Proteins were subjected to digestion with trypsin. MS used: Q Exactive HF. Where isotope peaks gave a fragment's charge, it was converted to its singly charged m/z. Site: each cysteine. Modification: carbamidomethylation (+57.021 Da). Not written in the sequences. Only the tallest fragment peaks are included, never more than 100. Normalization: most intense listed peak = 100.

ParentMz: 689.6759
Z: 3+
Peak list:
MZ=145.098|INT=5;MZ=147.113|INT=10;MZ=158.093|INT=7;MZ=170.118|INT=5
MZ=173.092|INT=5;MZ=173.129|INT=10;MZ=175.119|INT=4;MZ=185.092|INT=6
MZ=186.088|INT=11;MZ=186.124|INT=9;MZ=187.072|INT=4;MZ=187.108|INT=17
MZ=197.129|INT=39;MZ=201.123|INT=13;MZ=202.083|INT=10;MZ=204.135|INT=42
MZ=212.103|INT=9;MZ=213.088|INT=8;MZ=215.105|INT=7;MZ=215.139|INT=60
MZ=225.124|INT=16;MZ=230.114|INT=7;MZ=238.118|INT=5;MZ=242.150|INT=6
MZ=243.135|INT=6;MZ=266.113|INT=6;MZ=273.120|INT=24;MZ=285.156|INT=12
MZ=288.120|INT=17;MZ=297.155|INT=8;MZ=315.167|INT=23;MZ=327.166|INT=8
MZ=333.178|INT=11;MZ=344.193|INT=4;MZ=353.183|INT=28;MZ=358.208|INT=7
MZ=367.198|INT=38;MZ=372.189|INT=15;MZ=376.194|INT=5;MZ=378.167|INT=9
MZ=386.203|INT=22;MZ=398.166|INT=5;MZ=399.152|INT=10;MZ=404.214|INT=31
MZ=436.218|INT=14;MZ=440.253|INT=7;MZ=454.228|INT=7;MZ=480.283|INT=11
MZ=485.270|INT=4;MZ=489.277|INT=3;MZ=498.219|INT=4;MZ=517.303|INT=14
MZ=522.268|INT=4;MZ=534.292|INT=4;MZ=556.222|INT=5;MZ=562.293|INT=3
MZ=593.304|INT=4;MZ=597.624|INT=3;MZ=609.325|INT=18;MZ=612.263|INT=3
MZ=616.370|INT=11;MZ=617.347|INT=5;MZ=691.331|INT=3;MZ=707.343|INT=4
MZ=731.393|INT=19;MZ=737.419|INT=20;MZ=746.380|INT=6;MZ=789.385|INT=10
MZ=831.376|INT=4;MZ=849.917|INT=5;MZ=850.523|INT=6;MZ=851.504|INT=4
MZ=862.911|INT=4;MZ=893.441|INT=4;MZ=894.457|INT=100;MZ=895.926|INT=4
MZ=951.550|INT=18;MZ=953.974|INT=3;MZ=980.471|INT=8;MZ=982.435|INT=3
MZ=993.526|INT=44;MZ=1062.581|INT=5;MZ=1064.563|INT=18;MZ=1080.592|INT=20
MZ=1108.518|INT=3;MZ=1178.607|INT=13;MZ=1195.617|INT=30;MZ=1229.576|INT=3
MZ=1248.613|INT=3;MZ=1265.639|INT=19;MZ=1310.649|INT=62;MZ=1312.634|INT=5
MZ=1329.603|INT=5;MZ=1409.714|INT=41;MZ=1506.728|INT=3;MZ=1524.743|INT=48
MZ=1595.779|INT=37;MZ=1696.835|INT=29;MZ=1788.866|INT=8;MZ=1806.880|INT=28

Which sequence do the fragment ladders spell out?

The neutral mass calculated from the precursor m/z 689.6759 and charge 3+ is 2066.006 Da.

Take water plus a proton (19.018) as the start and read the y series from the C-terminus:
y1 147.113: +128.095 = K
y2 204.135: +57.022 = G
y3 367.198: +163.063 = Y
y4 480.283: +113.085 = L/I
y5 609.325: +129.042 = E
y6 737.419: +128.094 = K
y8 951.550: +214.131 = maybe L/I + T; order not shown
y9 1080.592: +129.042 = E
y10 1195.617: +115.025 = D
y11 1310.649: +115.032 = D
y12 1409.714: +99.065 = V
y13 1524.743: +115.029 = D
y14 1595.779: +71.036 = A
y15 1696.835: +101.056 = T
Last y ion to whole peptide (MH+): 370.18 = an open gap

So far the sequence reads [370.18 Da]TADVDDE[214.131 Da]KELYGK, with masses in place of the unread parts. Leu and Ile weigh the same, so both are written L.

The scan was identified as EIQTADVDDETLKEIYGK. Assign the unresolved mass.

370.18: EIQ, 370.185 by calculation
214.131: TL, 214.132 by calculation
Calculated mass 2066.006 Da; observed 2066.006 Da.

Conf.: high, 99%
Annotation:
145.098: int TA-CO
147.113: y1
173.092: int TA
186.124: y2-H2O
187.072: int AD
187.108: y2-NH3
204.135: y2
212.103: int QT-H2O
215.105: int DV
215.139: a2
225.124: b2-H2O
230.114: int QT
242.150: int IQ
243.135: b2
288.120: int TAD
353.183: b3-H2O
367.198: y3
454.228: b4-H2O
480.283: y4
534.292: int KEIY
609.325: y5
737.419: y6
789.385: y14-H2O 2+
951.550: y8
1062.581: y9-H2O
1080.592: y9
1178.607: y10-NH3
1195.617: y10
1310.649: y11
1409.714: y12
1506.728: y13-H2O
1524.743: y13
1595.779: y14
1696.835: y15
1806.880: y16-H2O